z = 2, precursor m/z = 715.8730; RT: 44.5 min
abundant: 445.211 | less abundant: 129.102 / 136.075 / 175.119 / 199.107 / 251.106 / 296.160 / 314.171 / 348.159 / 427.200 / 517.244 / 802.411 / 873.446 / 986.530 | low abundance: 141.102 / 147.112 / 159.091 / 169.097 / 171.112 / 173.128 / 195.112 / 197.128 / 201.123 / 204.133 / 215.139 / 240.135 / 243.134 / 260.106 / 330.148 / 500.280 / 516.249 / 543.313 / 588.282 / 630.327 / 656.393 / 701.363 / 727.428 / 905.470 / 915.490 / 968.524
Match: MQKEITALAPPTM
Assignment confidence: 0.99
Modified residues: none
Mass error: +0.4 ppm
Matched intensity: 75%
Bonds covered: 8 of 12
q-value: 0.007
Observed mass: 1429.731 Da
Specificity: one end was not made by the enzyme
Residues whose order the peaks leave open: M1-Q2, K3-E4, T6-A7, T12-M13
Peak labels:
| m/z | ion |
|---|---|
| 251.106 | y2 |
| 348.159 | y3 |
| 445.211 | y4 |
| 516.249 | y5 |
| 260.106 | b2 |
| 517.244 | b4 |
| 630.327 | b5 |
| 802.411 | b7 |
| 915.490 | b8 |
| 986.530 | b9 |
| 330.148 | y3-H2O |
| 427.200 | y4-H2O |
| 968.524 | b9-H2O |
| 141.102 | internal-AP-CO |
| 169.097 | internal-AP |
| 171.112 | internal-PT-CO |
| 195.112 | internal-PP |
| 197.128 | internal-IT-H2O |
| 199.107 | internal-PT |
| 215.139 | internal-IT |
| 243.134 | internal-EI |
| 296.160 | internal-PPT |

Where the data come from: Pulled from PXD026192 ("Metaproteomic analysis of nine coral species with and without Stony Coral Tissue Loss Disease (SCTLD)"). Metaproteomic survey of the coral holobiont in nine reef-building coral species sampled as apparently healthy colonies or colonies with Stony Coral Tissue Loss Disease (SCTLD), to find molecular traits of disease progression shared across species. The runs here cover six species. Coral skeleton with tissue was lysed in 5% SDS by brushing and tip sonication, then reduced (DTT), alkylated (CAA) and trypsin-digested on micro S-traps; label-free bottom-up LC-MS/MS on an Orbitrap Fusion Lumos. Recorded for this sample: organism: Dichocoenia stokesii; material: coral nubbin (tissue with skeleton). Enzymatic digestion was performed using trypsin. What were the spectra measured on? Orbitrap Fusion Lumos.